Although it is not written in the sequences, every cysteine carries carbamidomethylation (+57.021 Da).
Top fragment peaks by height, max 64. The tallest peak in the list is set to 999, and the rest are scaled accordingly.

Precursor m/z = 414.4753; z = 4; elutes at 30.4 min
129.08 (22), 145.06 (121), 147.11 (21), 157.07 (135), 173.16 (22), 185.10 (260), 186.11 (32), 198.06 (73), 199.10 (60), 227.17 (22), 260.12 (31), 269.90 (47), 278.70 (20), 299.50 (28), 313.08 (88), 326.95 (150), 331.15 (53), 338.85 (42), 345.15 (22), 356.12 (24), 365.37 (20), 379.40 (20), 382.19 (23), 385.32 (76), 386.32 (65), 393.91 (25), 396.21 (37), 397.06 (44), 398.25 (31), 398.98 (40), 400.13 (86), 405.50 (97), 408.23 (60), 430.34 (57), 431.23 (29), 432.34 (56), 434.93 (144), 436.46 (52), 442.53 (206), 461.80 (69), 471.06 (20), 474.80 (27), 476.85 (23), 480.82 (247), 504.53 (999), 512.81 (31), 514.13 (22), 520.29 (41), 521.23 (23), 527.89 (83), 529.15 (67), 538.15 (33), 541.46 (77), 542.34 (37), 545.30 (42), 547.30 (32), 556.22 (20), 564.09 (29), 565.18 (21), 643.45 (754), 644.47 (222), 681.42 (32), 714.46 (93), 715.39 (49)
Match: GSADDKGGVVSHLTALK [0.99]
Mods: none
Precursor error: +2.1 ppm
Intensity explained: 35%
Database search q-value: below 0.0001
Neutral mass: 1653.872 Da
Residues the ladder does not order: G1-S2, D4-H12, T14-A15
Ion assignments: y15+++ = 504.53, y14+++ = 480.82, y13+++ or b14+++ = 442.53, y8++ or b10-H2O++ = 434.93, b2+ = 145.06, b4-H2O+ or y3-H2O+ = 313.08, y4+ = 432.34, y5+ = 545.30, y2+ = 260.12, y1+ = 147.11

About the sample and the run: The sample is from Cutibacterium granulosum DSM 20700. The enzyme used for digestion was trypsin. These are CID spectra acquired on Orbitrap Fusion Lumos. The fragment scans are low resolution (about ±0.5 m/z).